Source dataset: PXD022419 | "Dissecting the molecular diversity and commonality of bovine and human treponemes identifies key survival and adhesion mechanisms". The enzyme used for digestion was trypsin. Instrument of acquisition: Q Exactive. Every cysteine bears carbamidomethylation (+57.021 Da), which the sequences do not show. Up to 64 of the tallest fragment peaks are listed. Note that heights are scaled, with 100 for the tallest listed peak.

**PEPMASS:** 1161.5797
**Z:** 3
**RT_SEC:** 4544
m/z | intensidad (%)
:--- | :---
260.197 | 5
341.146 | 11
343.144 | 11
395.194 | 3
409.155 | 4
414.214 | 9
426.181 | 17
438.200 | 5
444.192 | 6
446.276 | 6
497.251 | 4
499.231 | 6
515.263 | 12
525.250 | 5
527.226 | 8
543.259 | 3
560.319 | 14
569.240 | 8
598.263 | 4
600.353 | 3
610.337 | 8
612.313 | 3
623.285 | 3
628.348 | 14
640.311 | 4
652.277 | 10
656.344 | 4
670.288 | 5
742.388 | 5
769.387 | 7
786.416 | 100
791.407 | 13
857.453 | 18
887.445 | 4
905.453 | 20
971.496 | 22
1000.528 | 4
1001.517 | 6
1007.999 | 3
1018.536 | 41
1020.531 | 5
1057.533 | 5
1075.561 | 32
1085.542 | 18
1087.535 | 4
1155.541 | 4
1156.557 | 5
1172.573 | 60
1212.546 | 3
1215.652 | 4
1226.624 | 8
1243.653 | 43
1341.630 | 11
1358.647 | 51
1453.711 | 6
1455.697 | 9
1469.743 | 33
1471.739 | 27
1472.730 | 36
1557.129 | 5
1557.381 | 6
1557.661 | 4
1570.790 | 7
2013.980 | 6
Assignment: YLHTLYNLGPAPEPNMTVLWSNNAPENWIK
Certainty: 99%
Calculated monoisotopic mass: 3481.7129 Da | Cleavages seen: 20 of 29 | Residues the ladder does not order: Y1-H3, P10-A11, P12-E13, P14-T17, P25-E26, I29-K30
Identified fragments: 786.416 = y6, 1172.573 = y10, 1358.647 = y11, 1243.653 = b11, 1018.536 = b8, 1472.730 = y12 13C, 1469.743 = b13, 1075.561 = b9, 1471.739 = y12, 971.496 = y8, 905.453 = b7, 857.453 = y7, 1085.542 = y9, 560.319 = y4, 628.348 = b5, 791.407 = b6, 515.263 = b4, 343.144 = int(PNM), 1341.630 = y11-NH3, 341.146 = int(EPN), 414.214 = b3, 527.226 = int(PENW), 1226.624 = b11-NH3, 610.337 = b5-H2O, 569.240 = int(PEPNM), 1570.790 = y13, 769.387 = y6-NH3, 2013.980 = y17, 1001.517 = b8-NH3, 446.276 = y3, 444.192 = int(PNMT), 1453.711 = y12-H2O, 670.288 = int(PEPNMT), 438.200 = int(PEPN), 260.197 = y2, 497.251 = b4-H2O, 1155.541 = y10-NH3, 656.344 = int(PNMTVL), 640.311 = int(PENWI), 1000.528 = b8-H2O, 887.445 = b7-H2O, 1215.652 = a11, 600.353 = a5, 543.259 = int(ENWI), 395.194 = int(PAPE)